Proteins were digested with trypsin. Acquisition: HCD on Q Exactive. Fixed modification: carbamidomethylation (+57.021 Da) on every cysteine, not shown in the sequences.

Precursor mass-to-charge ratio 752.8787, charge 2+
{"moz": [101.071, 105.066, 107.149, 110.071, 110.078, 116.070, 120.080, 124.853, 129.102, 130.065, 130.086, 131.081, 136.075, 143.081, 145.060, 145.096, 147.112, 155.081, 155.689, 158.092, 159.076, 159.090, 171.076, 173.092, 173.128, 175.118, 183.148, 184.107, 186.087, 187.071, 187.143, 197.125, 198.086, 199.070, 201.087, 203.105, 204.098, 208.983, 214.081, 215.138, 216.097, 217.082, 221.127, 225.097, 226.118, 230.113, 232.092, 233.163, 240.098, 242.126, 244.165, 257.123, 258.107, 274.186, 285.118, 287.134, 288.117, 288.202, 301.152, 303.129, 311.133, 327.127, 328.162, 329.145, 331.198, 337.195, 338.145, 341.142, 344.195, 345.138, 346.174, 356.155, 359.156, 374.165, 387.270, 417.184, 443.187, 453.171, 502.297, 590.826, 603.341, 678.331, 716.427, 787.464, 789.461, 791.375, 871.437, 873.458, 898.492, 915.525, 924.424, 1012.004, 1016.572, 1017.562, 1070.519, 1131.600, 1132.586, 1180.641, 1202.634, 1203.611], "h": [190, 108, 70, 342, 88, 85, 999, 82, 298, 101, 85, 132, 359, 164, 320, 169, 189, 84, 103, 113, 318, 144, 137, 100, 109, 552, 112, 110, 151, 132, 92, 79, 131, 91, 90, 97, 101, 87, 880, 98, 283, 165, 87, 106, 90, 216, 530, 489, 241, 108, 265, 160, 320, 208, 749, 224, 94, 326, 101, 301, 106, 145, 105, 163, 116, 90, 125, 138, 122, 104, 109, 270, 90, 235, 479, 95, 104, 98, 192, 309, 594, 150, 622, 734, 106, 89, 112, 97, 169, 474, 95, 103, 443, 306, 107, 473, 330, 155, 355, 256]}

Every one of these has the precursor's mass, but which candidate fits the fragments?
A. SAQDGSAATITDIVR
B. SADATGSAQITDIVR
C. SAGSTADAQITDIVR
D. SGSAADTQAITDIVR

D.

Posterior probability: 0.99
Fragment matches: b3-H2O at 214.081; b4-H2O at 285.118; y7 at 787.464; y6 at 716.427; y5 at 603.341; y1 at 175.118; b3 at 232.092; y3 at 387.270; y8 at 915.525; y10 at 1131.600; y9 at 1016.572; y11 at 1202.634; b2 at 145.060; internal-AAD at 258.107; internal-SA at 159.076; b4 at 303.129; internal-GSA at 216.097; b5-H2O at 356.155; b5 at 374.165; internal-GSAA at 287.134; internal-TQ at 230.113; y2 at 274.186; y4 at 502.297; imm. Q at 101.071; y8-NH3 at 898.492; internal-DT at 217.082; internal-AA at 143.081; internal-DTQ-H2O at 327.127; internal-AD at 187.071; internal-SA-CO at 131.081; internal-GSA-H2O at 198.086; y1-NH3 at 158.092; internal-DTQ at 345.138; internal-TQA at 301.152; a3 at 204.098; internal-IT at 215.138; internal-ADT at 288.117; internal-IT-CO at 187.143; internal-DT-H2O at 199.070; internal-AADT at 359.156